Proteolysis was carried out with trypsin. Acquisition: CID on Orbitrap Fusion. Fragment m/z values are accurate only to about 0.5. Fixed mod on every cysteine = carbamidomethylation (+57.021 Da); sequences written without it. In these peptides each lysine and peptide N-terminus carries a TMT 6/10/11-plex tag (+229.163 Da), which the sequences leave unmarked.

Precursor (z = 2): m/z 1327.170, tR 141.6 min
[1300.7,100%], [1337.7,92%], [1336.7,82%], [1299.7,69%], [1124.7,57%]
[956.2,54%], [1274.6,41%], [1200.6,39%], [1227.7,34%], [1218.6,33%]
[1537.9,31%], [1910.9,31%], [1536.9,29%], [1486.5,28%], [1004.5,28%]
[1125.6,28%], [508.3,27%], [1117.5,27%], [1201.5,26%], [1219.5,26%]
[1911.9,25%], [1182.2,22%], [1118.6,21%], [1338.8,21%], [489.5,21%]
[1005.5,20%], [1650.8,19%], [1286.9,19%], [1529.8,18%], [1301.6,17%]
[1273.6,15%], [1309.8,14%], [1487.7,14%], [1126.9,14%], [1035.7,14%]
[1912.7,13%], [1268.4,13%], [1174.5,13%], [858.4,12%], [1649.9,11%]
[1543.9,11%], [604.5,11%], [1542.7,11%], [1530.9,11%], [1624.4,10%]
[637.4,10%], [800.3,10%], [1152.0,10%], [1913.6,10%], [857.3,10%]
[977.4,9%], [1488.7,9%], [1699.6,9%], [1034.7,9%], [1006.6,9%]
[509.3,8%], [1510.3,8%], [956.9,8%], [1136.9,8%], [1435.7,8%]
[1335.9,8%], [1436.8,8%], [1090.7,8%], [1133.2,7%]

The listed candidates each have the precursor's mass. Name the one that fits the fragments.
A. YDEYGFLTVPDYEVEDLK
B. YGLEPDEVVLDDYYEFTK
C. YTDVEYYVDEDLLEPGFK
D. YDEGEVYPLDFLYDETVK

A, i.e. YDEYGFLTVPDYEVEDLK.

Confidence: 0.99
Ion assignments:
1336.7	y9
1299.7	b9-H2O
1124.7	y7
1200.6	b8-H2O
1218.6	b8
1537.9	y11 isotope
1536.9	y11
1004.5	b6
1125.6	y7 isotope
508.3	b2
1117.5	b7
1201.5	b8-H2O isotope
1219.5	b8 isotope
1118.6	b7 isotope
489.5	y2
1005.5	b6 isotope
1529.8	b11
1649.9	y12
604.5	y3
1530.9	b11 isotope
637.4	b3
857.3	b5
509.3	b2 isotope
1435.7	y10
1436.8	y10 isotope